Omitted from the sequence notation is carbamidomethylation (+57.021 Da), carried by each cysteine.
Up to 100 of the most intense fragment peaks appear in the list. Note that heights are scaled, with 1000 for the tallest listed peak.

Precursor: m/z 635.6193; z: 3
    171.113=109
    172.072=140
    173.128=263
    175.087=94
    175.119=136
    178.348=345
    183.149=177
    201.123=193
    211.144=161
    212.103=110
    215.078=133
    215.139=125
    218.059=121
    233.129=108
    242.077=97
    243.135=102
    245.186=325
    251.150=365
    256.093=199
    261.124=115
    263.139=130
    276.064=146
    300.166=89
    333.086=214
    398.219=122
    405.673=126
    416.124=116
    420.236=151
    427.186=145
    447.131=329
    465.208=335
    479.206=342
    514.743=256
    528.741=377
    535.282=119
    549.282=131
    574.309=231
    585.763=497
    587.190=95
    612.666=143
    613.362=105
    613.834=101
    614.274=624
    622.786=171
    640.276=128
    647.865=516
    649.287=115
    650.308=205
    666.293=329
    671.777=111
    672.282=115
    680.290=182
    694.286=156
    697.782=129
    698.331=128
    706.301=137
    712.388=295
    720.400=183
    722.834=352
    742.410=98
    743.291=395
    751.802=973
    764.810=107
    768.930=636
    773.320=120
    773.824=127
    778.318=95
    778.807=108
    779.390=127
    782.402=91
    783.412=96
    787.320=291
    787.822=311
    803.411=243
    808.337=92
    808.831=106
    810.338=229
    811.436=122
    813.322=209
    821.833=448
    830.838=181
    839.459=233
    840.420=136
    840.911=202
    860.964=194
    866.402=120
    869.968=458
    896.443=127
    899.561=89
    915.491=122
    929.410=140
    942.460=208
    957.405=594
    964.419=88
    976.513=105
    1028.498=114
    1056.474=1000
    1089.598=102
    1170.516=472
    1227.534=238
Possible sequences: {"LHFHDCFVNGCDASIL": "99%"}
Modified residues: only the fixed ones; Mass error: +0.8 ppm; Explained intensity: 43%; Cleavages seen: 13 of 15; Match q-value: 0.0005
Peak annotations: y2 at 245.19 | b2 at 251.15 | GCD internal at 333.09 | b3 at 398.22 | b6++ at 405.67 | NGCD internal at 447.13 | b7++ at 479.21 | b8++ at 528.74 | b4 at 535.28 | b9++ at 585.76 | b10++ at 614.27 | b5 at 650.31 | b11++ at 694.29 | b12-NH3++ at 743.29 | b12++ at 751.80 | b13-H2O++ at 778.32 | b13-NH3++ at 778.81 | b13++ at 787.32 | b13++ iso1 at 787.82 | b6 at 810.34 | b14-H2O++ at 821.83 | b14++ at 830.84 | a7 at 929.41 | b7 at 957.41 | b8 at 1056.47 | b9 at 1170.52 | b10 at 1227.53

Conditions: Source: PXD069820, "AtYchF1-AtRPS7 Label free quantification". This one is from Arabidopsis thaliana. Label-free proteomics of Arabidopsis seedlings overexpressing AtYchF1 or AtRPS7 in their respective knockdown mutant backgrounds. Lines expressing interaction-deficient mutant forms are included to assess the functional significance of the YchF1–RPS7 interaction, with Columbia wild type as a control. Sample details: material: whole seedlings; time: 11 days old. Digestion: trypsin. Instrument used: Orbitrap Fusion Lumos. Fragmentation used: HCD.